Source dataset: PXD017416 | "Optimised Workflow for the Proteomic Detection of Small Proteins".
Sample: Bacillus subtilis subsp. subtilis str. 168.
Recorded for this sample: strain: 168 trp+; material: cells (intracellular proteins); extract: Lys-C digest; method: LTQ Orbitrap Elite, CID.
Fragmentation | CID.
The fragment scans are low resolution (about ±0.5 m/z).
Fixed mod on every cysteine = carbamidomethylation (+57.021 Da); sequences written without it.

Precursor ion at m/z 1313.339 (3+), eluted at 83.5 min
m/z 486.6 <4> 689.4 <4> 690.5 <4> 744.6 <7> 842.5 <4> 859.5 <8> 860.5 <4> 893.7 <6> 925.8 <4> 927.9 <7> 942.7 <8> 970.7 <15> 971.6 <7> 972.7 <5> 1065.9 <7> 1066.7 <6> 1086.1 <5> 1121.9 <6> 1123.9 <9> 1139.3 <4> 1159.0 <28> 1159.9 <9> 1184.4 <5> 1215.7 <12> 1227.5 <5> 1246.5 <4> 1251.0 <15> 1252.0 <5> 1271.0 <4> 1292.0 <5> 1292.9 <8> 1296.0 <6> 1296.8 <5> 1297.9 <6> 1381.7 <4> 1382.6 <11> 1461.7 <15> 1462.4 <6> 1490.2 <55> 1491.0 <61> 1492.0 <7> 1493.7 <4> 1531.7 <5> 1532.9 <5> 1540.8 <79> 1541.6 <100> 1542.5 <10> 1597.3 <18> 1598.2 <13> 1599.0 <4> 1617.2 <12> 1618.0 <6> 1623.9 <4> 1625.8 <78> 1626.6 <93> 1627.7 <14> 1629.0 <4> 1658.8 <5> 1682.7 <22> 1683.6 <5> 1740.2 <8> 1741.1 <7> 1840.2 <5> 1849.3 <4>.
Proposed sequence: FLEADIGITGCNFAIADTGSVSLVTNEGN[+0.9840]GRLVSTLPK
ID confidence: less likely, 30%
Not ruled out: FLEADIGITGCNFAIADTGSVSLVTN[+0.9840]EGNGRLVSTLPK (less likely, 5%); another sequence or form (more likely than not, 65%)
The doubt is over which residue is modified.
Identified fragments for the leading candidate: 689.4 (b6) | 859.5 (b8) | 860.5 (b8 iso1) | 893.7 (y17++) | 970.7 (y9) | 971.6 (y9 iso1) | 1065.9 (y21++) | 1159.0 (y23++) | 1251.0 (y25++) | 1461.7 (y28++) | 1490.2 (y29++) | 1540.8 (y30++) | 1625.8 (y32++)